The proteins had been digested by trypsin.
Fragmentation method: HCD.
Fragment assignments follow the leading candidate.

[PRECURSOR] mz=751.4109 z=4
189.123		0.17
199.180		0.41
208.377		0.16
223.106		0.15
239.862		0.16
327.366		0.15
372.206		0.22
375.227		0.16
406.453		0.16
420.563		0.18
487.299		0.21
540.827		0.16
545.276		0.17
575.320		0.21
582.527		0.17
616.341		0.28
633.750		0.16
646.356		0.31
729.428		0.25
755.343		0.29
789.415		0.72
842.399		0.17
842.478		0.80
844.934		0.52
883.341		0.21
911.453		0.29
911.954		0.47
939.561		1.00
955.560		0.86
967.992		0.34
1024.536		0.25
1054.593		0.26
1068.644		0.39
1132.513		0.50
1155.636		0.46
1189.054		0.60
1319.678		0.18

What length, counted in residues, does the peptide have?
Its length is 27 residues.

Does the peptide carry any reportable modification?
Nope.

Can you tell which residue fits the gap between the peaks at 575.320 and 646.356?
The gap equals 71.036 and corresponds to alanine (A), which has a residue mass of 71.037.

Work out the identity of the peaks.
y4 487.299
y5 +E 616.341
y6 +L 729.428
y8 +PI 939.561
y9 +D 1054.593
y10 +T 1155.636
y14²⁺ 789.415
y16²⁺ +DE 911.453
y17²⁺ +L 967.992
y18²⁺ +L 1024.536
b5 575.320
b6 +A 646.356
b7²⁺ +P 372.206
b8 +V 842.478
b9 +L 955.560
b10 +L 1068.644
y15-H2O²⁺ 844.934
y16²⁺ M+1 911.954

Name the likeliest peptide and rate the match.
AFLKDAPVLLLDEPTSHTDPILEAQLR
Conf.: 99%
Could also be: none close